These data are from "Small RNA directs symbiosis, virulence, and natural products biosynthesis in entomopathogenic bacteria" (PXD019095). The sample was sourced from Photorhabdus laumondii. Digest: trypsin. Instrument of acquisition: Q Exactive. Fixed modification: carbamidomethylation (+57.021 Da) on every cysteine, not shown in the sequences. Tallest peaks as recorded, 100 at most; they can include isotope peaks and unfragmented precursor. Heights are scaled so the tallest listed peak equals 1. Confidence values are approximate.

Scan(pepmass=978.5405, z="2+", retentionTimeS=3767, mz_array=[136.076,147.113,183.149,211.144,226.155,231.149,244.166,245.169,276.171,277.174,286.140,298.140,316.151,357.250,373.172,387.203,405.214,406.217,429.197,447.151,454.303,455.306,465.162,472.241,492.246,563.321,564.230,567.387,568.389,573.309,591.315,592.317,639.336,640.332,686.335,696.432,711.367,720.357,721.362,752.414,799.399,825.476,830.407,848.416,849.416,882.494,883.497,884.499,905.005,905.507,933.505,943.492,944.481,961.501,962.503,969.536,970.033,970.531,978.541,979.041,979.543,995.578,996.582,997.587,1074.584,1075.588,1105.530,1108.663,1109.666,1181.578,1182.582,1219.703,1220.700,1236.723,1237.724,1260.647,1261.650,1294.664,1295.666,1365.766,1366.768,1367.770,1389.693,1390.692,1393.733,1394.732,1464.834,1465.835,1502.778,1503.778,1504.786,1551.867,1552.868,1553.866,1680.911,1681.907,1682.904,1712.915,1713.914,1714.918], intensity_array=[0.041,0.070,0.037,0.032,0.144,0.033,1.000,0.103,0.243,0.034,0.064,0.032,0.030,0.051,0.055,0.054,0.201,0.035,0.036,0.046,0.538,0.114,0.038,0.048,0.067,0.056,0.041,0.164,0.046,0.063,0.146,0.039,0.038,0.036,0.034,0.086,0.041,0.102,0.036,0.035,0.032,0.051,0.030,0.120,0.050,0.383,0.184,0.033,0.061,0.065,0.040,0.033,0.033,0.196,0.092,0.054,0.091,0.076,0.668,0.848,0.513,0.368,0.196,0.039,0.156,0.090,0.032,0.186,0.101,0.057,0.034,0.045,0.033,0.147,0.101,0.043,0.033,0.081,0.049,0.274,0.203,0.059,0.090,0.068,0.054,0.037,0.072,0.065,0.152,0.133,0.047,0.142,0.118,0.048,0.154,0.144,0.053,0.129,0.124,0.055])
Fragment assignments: 244.166 = y2, 979.041 = precursor²⁺ 13C, 978.541 = precursor²⁺, 454.303 = y4, 979.543 = precursor²⁺ 13C2, 882.494 = y8, 995.578 = y9, 1365.766 = y12, 276.171 = b2, 1366.768 = y12 13C, 405.214 = b3, 996.582 = y9 13C, 961.501 = b8, 1108.663 = y10, 883.497 = y8 13C, 567.387 = y5, 1074.584 = b9, 1680.911 = y15, 1502.778 = b13, 1236.723 = y11, 591.315 = b5, 226.155 = y2-H2O, 1681.907 = y15 13C, 1551.867 = y14, 1503.778 = b13 13C, 1712.915 = b15, 1713.914 = b15 13C, 848.416 = b7, 1552.868 = y14 13C, 455.306 = y4 13C, 245.169 = y2 13C, 720.357 = b6, 1237.724 = y11 13C, 1109.666 = y10 13C, 962.503 = b8 13C, 970.033 = precursor-NH3²⁺, 1389.693 = b12, 1075.588 = b9 13C, 696.432 = y6, 970.531 = precursor-NH3²⁺ 13C, 1464.834 = y13, 147.113 = y1, 1390.692 = b12 13C, 492.246 = b4, 905.507 = y16²⁺ 13C, 1465.835 = y13 13C, 573.309 = b5-H2O, 905.005 = y16²⁺, 1367.770 = y12 13C2, 563.321 = a5, 1714.918 = b15 13C2, 387.203 = b3-H2O, 969.536 = precursor-H2O²⁺, 1682.904 = y15 13C2, 825.476 = y7, 357.250 = y3, 849.416 = b7 13C, 1553.866 = y14 13C2, 1504.786 = b13 13C2, 568.389 = y5 13C, 1219.703 = y11-NH3, 1260.647 = b11, 933.505 = a8, 592.317 = b5 13C, 997.587 = y9 13C2, 183.149 = int(LP-CO), 721.362 = b6 13C, 429.197 = int(LGEE), 406.217 = b3 13C, 277.174 = b2 13C, 944.481 = b8-NH3, 1261.650 = b11 13C, 943.492 = b8-H2O, 884.499 = y8 13C2, 1220.700 = y11-NH3 13C, 298.140 = int(ESV-H2O), 211.144 = int(LP), 830.407 = b7-H2O, 316.151 = int(ESV)
Rank 1: FKESVEQILGEELPLPK (confidence 99%)
Formula: C90H146N20O28
Monoisotopic mass: 1955.0615 Da
Precursor mass error: +2.5 ppm
Explained intensity: 92%
Backbone bonds with an ion: 16 of 16
Source protein: Threonine synthase (thrC, A0A6L9JS78)
Location: 382-398
Taxon: Photorhabdus laumondii
Precursor neutral mass: 1955.066 Da